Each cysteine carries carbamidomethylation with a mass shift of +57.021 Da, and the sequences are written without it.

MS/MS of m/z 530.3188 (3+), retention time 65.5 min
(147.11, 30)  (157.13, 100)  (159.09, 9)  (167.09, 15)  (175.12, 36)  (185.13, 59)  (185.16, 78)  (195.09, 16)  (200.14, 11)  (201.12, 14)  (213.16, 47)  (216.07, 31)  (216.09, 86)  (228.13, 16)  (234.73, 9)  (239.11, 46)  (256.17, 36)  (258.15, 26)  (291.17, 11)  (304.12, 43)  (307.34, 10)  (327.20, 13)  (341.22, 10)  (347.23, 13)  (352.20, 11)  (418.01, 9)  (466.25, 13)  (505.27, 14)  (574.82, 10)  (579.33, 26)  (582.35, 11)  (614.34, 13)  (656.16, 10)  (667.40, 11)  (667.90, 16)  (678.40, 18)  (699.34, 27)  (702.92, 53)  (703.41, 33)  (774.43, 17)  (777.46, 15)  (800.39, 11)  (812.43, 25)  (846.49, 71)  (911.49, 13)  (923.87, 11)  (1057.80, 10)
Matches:
  ALAAVLLSRPWHVR [90%]
Modifications: none
Formula: C74H121N23O16
Calculated monoisotopic mass: 1587.9362 Da
Error: -1.0 ppm
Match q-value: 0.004
Protein: Stalled ribosome sensor GCN1 (GCN1, A0A3Q1N191)
Species: Bos taurus
Observed mass: 1587.935 Da
Order not fixed by the main ion series: A1-L2, L6-V13
What each peak is:
157.13 → a2
159.09 → imm. W
175.12 → y1
185.13 → b2
256.17 → b3
327.20 → b4
582.35 → y9 2+
667.40 → y11 2+
667.90 → y11 2+ isotope
702.92 → y12 2+

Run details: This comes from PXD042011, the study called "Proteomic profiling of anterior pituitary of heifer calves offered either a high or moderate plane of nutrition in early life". Sample species: Bos taurus. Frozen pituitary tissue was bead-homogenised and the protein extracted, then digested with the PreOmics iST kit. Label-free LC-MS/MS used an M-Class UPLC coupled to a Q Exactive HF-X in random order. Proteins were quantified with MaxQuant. The sample: material: anterior pituitary; time: 21 weeks of age. Proteins were subjected to digestion with trypsin. The fragmentation method was HCD.